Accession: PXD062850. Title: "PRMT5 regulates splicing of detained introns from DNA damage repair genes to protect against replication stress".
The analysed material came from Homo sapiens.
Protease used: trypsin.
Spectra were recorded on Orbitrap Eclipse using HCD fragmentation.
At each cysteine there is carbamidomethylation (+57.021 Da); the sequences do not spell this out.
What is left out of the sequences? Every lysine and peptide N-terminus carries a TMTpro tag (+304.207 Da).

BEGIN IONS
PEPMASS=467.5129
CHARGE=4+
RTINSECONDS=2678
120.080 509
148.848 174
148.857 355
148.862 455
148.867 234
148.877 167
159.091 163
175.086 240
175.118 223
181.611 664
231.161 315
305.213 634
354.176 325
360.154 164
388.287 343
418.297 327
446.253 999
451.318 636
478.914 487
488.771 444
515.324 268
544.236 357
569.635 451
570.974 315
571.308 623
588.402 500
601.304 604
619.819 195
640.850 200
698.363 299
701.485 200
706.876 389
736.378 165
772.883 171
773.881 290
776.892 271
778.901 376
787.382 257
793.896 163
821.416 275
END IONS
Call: RAPFDLFENK + a sodium ion in place of a proton (+21.982 Da) (site open)
Assignment confidence: 0.30
Measured neutral mass: 1866.022 Da
Peaks accounted for:
| m/z | ion |
|---|---|
| 120.080 | imm F |
| 231.161 | b(1)++ |
| 305.213 | whole tag |
| 360.154 | internal-PFD |
| 446.253 | b(5)++ |
| 451.318 | y(1) |
| 488.771 | y(5)++ |
| 515.324 | b(2)-NH3 |
| 619.819 | y(7)++ |